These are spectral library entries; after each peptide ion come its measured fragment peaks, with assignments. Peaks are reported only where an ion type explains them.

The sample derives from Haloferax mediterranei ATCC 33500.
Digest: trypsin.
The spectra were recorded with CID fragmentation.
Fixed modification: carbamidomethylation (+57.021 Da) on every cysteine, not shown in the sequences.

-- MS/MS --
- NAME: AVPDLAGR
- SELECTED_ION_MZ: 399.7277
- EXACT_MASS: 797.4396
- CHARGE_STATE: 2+
Peak	Mass	Rel. Int.	Annotation
1	70.065	0.42	P immonium
2	86.094	0.11	L/I immonium
3	143.117	0.36	a2
4	171.111	0.08	b2
5	175.120	0.02	y1
6	303.172	0.04	y3
7	314.677	1.00	y6(2+)
8	416.269	0.05	y4
9	531.293	0.11	y5
10	628.341	0.13	y6
Confidence in the match: 95%

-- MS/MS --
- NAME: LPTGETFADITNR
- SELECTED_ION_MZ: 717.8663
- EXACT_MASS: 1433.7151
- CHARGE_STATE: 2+
Peak	Mass	Rel. Int.	Annotation
1	70.064	0.90	P immonium
2	86.096	0.17	L/I immonium
3	102.054	0.25	E immonium
4	312.190	0.14	b3
5	390.210	0.19	y3
6	618.319	0.16	y5
7	661.322	1.00	y12(2+)
8	708.861	0.17	prec-18(2+)
9	709.353	0.20	prec-17(2+)
10	817.403	0.16	b8
11	836.433	0.19	y7
12	932.438	0.11	b9
13	1123.525	0.15	y10
14	1224.566	0.10	y11
Confidence in the match: 99%

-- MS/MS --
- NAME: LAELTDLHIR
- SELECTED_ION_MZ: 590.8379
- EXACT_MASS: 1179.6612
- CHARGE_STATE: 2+
Peak	Mass	Rel. Int.	Annotation
1	86.095	0.61	L/I immonium
2	157.131	1.00	a2
3	185.129	0.64	b2
4	288.203	0.16	y2
5	314.174	0.41	b3
6	427.253	0.14	b4
7	434.262	0.30	y7(2+)
8	489.769	0.12	y8-18(2+)
9	528.300	0.19	b5
10	534.293	0.21	y9(2+)
11	534.796	0.25	y9(2+) iso1
12	653.370	0.29	y5
13	754.419	0.24	y6
14	867.497	0.15	y7
15	996.535	0.30	y8
Confidence in the match: 99%

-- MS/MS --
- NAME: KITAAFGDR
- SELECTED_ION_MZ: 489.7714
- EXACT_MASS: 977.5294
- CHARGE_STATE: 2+
Peak	Mass	Rel. Int.	Annotation
1	84.081	0.73	K-17 immonium
2	85.083	0.11	K-17 immonium iso1
3	112.087	0.82	R-17 immonium
4	120.081	0.12	F immonium
5	175.119	0.09	y1
6	224.173	0.24	b2-18
7	343.234	0.28	b3
8	347.167	0.12	y3
9	565.278	0.10	y5
10	636.305	0.20	y6
11	737.354	1.00	y7
12	850.435	0.62	y8
Confidence in the match: 99%